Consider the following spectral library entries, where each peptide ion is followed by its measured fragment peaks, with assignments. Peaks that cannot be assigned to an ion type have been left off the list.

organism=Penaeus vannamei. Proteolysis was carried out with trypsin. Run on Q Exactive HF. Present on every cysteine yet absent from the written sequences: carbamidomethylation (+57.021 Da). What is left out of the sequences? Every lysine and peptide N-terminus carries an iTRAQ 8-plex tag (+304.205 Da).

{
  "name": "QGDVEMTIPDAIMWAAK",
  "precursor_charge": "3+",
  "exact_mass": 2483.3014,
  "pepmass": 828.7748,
  "ms2": [[102.06, 5, "imm E"], [104.05, 15, "imm M"], [159.09, 27, "imm W"], [183.15, 4, "int(IP-CO)"], [185.09, 6, "int(PD-CO)"], [211.14, 3, "int(IP)"], [213.09, 40, "int(PD)"], [229.12, 5, "int(VE)"], [284.12, 100, "int(PDA)"], [290.13, 7, "int(MW-CO)"], [318.13, 8, "int(MW)"], [389.16, 3, "int(MWA)"], [397.21, 27, "int(IPDA)"], [433.27, 20, "b1"], [451.31, 57, "y1"], [522.35, 65, "y2"], [528.25, 10, "int(PDAIM)"], [593.39, 59, "y3"], [605.32, 26, "b3"], [704.39, 25, "b4"], [779.47, 47, "y4"], [833.43, 42, "b5"], [910.51, 28, "y5"], [964.47, 24, "b6"], [1023.60, 6, "y6"], [1047.51, 53, "b7-H2O"], [1065.52, 35, "b7"], [1150.60, 5, "a8"], [1160.59, 31, "b8-H2O"], [1178.60, 46, "b8"], [1306.71, 18, "y9"], [1461.71, 6, "b11"]]
}
Est. probability: 99%

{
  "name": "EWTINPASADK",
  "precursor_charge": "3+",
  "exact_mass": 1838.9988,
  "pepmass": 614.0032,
  "ms2": [[102.05, 8, "imm E"], [159.09, 38, "imm W"], [434.25, 35, "b1"], [446.76, 8, "y6^2"], [451.32, 100, "y1"], [566.34, 49, "y2"], [592.33, 12, "a2"], [620.34, 12, "b2"], [637.38, 15, "y3"], [703.37, 35, "b3-H2O"], [721.38, 47, "b3"], [724.41, 43, "y4"], [795.44, 8, "y5"], [816.46, 9, "b4-H2O"], [834.46, 19, "b4"], [892.51, 17, "y6"], [948.51, 50, "b5"]]
}
Est. probability: 99%

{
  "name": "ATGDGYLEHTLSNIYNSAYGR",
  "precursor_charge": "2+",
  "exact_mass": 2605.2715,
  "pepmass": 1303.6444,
  "ms2": [[110.07, 12, "imm H"], [112.09, 4, "imm R-NH3"], [136.08, 6, "imm Y"], [158.09, 7, "y1-NH3"], [175.12, 20, "y1"], [215.11, 5, "y2-NH3"], [232.14, 11, "y2"], [239.11, 5, "int(HT)"], [305.21, 18, "tag ion"], [348.25, 13, "a1"], [365.15, 4, "int(YNS)"], [376.25, 100, "b1"], [378.18, 5, "y3-NH3"], [395.20, 16, "y3"], [449.30, 6, "a2"], [459.29, 9, "b2-H2O"], [466.24, 11, "y4"], [477.29, 11, "b2"], [534.32, 5, "b3"], [553.27, 14, "y5"], [649.34, 78, "b4"], [667.31, 18, "y6"], [706.36, 20, "b5"], [823.40, 8, "b13-H2O^2"], [830.38, 27, "y7"], [832.40, 5, "b13^2"], [841.44, 22, "a6"], [869.43, 28, "b6"], [943.46, 12, "y8"], [982.51, 19, "b7"], [1057.51, 13, "y9"], [1083.55, 7, "a8"], [1093.54, 4, "b8-H2O"], [1111.56, 28, "b8"], [1144.54, 25, "y10"], [1220.61, 6, "a9"], [1248.60, 12, "b9"], [1257.61, 19, "y11"], [1294.63, 14, "prec-H2O^2"], [1349.64, 7, "b10"], [1358.68, 28, "y12"], [1478.72, 7, "y13-NH3"], [1495.73, 29, "y13"], [1624.76, 14, "y14"], [1663.80, 5, "b13"], [1737.84, 15, "y15"], [1957.92, 24, "y17"], [2231.00, 7, "y20"]]
}
Est. probability: 99%

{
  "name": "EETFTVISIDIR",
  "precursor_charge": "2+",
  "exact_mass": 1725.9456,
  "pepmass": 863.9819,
  "ms2": [[102.06, 2, "imm E"], [112.09, 2, "imm R-NH3"], [158.09, 3, "y1-NH3"], [175.12, 22, "y1"], [183.11, 2, "int(TV-H2O)"], [201.12, 4, "int(TV)"], [271.18, 5, "y2-NH3"], [288.20, 100, "y2"], [386.20, 2, "y3-NH3"], [403.23, 3, "y3"], [406.26, 2, "a1"], [434.25, 20, "b1"], [535.30, 4, "a2"], [563.30, 10, "b2"], [603.35, 5, "y5"], [646.33, 2, "b3-H2O"], [664.34, 5, "b3"], [716.44, 4, "y6"], [793.40, 2, "b4-H2O"], [811.42, 4, "b4"], [815.51, 2, "y7"], [854.98, 4, "prec-H2O^2"], [894.45, 4, "b5-H2O"], [912.46, 6, "b5"], [916.54, 5, "y8"], [993.52, 5, "b6-H2O"], [1011.53, 7, "b6"], [1063.62, 4, "y9"], [1124.62, 5, "b7"], [1164.67, 6, "y10"], [1193.63, 2, "b8-H2O"], [1293.71, 8, "y11"], [1439.76, 6, "b10"]]
}
Est. probability: 99%